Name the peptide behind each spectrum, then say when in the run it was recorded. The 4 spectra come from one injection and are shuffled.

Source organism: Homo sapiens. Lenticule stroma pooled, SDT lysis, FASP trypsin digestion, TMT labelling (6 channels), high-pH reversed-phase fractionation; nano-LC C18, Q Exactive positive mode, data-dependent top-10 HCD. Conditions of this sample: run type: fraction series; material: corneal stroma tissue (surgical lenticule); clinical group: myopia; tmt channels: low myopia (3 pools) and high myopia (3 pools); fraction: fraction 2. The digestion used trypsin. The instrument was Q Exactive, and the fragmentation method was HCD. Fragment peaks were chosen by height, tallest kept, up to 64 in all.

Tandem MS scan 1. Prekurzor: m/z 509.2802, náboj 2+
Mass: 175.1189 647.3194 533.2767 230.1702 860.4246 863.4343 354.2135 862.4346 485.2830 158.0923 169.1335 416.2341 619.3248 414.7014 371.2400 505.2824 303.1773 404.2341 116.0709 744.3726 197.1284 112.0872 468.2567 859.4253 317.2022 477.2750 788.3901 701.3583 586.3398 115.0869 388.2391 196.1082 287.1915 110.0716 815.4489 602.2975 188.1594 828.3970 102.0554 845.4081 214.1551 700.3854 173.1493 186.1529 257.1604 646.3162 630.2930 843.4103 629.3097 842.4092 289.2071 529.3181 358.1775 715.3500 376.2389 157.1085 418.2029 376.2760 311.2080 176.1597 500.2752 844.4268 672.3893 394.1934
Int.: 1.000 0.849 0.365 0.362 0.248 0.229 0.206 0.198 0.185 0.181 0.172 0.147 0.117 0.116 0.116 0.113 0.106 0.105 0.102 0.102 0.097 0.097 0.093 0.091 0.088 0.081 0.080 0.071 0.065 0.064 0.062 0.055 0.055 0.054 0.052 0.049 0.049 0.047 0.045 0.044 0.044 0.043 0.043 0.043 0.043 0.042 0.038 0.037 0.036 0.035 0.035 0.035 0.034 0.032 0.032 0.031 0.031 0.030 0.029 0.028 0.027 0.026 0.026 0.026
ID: (+229.16)-SSENPVR (99%)
Fragment matches:
m/z 102.06: imm(E)
m/z 112.09: imm(R-NH3)
m/z 157.11: y1-H2O
m/z 158.09: y1-NH3
m/z 169.13: int PV-CO
m/z 175.12: y1
m/z 197.13: int PV
m/z 230.17: intact tag
m/z 257.16: y2-NH3
m/z 289.21: a1
m/z 317.20: b1
m/z 354.21: y3-NH3
m/z 371.24: y3
m/z 376.24: a2
m/z 404.23: b2
m/z 468.26: y4-NH3
m/z 485.28: y4
m/z 500.28: parent-H2O^2+
m/z 505.28: a3
m/z 533.28: b3
m/z 619.32: a4
m/z 629.31: b4-H2O
m/z 630.29: b4-NH3
m/z 647.32: b4
m/z 701.36: y6
m/z 744.37: b5
Elution time: 9.0 minutes

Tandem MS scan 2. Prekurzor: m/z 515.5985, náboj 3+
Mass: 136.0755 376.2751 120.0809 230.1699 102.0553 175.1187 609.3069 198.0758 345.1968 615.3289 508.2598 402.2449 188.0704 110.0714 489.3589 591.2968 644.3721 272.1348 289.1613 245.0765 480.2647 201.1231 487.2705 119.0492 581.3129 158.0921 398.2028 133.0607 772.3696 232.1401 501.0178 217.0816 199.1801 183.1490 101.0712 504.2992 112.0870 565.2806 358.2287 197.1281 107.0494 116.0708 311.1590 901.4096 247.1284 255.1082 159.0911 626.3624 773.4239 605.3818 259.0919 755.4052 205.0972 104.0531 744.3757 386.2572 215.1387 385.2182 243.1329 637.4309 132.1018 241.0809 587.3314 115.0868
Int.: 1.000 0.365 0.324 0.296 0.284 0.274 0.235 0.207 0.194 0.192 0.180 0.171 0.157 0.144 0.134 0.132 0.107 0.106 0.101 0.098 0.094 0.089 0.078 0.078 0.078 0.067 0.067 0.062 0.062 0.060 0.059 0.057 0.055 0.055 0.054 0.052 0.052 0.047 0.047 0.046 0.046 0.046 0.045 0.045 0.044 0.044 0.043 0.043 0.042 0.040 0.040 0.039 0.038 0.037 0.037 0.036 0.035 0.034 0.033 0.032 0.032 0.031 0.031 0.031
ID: (+229.16)-DYTYEELLNR (99%)
Fragment matches:
m/z 102.06: imm(E)
m/z 112.09: imm(R-NH3)
m/z 136.08: imm(Y)
m/z 158.09: y1-NH3
m/z 175.12: y1
m/z 215.14: int EL-CO
m/z 230.17: intact tag
m/z 241.08: int EE-H2O
m/z 243.13: int EL
m/z 259.09: int EE
m/z 272.13: y2-NH3
m/z 289.16: y2
m/z 345.20: b1
m/z 385.22: y3-NH3
m/z 402.24: y3
m/z 480.26: a2
m/z 508.26: b2
m/z 581.31: a3
m/z 591.30: b3-H2O
m/z 609.31: b3
m/z 626.36: y5-H2O
m/z 644.37: y5
m/z 744.38: a4
m/z 755.41: y6-H2O
m/z 772.37: b4
m/z 901.41: b5
Elution time: 58.8 minutes

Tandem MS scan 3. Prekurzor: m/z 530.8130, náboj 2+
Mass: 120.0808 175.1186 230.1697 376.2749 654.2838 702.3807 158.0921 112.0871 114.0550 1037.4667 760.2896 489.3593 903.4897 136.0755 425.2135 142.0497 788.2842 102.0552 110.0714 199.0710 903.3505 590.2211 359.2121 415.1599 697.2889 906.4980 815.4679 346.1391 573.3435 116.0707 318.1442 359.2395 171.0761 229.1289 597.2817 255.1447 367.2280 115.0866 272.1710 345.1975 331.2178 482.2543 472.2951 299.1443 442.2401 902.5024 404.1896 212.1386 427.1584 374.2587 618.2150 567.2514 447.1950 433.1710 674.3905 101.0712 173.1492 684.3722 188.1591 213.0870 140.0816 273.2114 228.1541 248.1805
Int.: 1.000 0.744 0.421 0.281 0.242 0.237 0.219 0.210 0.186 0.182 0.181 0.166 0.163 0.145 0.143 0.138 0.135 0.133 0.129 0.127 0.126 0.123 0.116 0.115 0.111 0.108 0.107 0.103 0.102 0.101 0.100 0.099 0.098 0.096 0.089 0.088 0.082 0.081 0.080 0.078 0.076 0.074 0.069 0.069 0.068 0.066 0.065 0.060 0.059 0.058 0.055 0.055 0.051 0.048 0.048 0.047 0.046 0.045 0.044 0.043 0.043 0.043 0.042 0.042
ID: (+229.16)-ELTELAR (98%)
Fragment matches:
m/z 102.06: imm(E)
m/z 112.09: imm(R-NH3)
m/z 158.09: y1-NH3
m/z 175.12: y1
m/z 229.13: y2-NH3
m/z 230.17: intact tag
m/z 331.22: a1
m/z 359.21: b1
m/z 359.24: y3
m/z 472.30: b2
m/z 573.34: b3
m/z 674.39: a4
m/z 684.37: b4-H2O
m/z 702.38: b4
m/z 815.47: b5
Elution time: 36.8 minutes

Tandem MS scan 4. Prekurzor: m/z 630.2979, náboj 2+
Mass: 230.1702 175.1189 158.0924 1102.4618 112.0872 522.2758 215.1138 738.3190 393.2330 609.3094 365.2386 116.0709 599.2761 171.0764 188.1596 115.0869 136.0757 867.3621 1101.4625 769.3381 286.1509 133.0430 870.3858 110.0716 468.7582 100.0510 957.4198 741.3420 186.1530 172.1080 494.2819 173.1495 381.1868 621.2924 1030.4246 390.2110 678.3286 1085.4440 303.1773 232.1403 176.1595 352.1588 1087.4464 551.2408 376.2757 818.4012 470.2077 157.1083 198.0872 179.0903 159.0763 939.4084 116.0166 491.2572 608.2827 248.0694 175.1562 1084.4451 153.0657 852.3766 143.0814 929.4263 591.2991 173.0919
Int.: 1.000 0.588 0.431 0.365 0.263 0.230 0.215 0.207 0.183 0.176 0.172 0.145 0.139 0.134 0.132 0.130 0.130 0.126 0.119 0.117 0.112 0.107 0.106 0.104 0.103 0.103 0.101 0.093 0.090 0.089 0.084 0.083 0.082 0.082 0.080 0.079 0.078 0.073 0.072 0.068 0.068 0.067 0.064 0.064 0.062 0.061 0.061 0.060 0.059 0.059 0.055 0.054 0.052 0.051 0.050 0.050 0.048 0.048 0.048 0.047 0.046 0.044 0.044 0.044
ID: (+229.16)-YESC(+57.02)TSAGR (99%)
Fragment matches:
m/z 112.09: imm(R-NH3)
m/z 133.04: imm(C(cam))
m/z 136.08: imm(Y)
m/z 157.11: y1-H2O
m/z 158.09: y1-NH3
m/z 159.08: int SA
m/z 175.12: y1
m/z 215.11: y2-NH3
m/z 230.17: intact tag
m/z 232.14: y2
m/z 248.07: int SC(+57.02)
m/z 286.15: y3-NH3
m/z 303.18: y3
m/z 365.24: a1
m/z 390.21: y4
m/z 393.23: b1
m/z 491.26: y5
m/z 494.28: a2
m/z 522.28: b2
m/z 591.30: b3-H2O
m/z 609.31: b3
m/z 621.29: parent-H2O^2+
m/z 738.32: y7
m/z 741.34: a4
m/z 769.34: b4
m/z 852.38: b5-H2O
m/z 867.36: y8
m/z 870.39: b5
m/z 929.43: a6
m/z 939.41: b6-H2O
m/z 957.42: b6
Elution time: 11.3 minutes